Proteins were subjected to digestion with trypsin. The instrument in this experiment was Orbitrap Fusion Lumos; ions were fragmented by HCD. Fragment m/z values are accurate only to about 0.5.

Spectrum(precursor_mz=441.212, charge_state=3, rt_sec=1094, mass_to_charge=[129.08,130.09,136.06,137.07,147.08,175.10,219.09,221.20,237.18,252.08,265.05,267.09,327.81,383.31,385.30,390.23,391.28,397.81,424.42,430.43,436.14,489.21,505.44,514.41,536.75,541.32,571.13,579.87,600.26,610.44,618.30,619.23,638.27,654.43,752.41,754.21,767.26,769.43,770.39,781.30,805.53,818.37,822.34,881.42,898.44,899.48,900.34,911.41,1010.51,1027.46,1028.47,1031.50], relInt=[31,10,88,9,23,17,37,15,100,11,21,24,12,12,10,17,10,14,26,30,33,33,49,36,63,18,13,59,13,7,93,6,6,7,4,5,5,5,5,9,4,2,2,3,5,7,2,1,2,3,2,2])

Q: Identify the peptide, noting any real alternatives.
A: YMEEDLHRTK (high)

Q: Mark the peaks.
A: 129.08 (y1-H2O+), 136.06 (Y immonium), 147.08 (y1+), 219.09 (y5+++), 267.09 (a2+), 327.81 (y5++), 385.30 (y6++), 505.44 (y8-H2O++), 514.41 (y8++), 541.32 (y4+), 579.87 (y9++), 654.43 (y5+), 752.41 (y6-NH3+), 769.43 (y6+), 781.30 (b6+), 881.42 (y7-NH3+), 898.44 (y7+), 1027.46 (y8+), 1028.47 (y8+ isotope)

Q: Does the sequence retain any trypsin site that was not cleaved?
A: 1, after R8.

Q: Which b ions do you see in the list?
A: b6.

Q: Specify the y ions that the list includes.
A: y1, y4, y5, y6, y7, y8 and y9.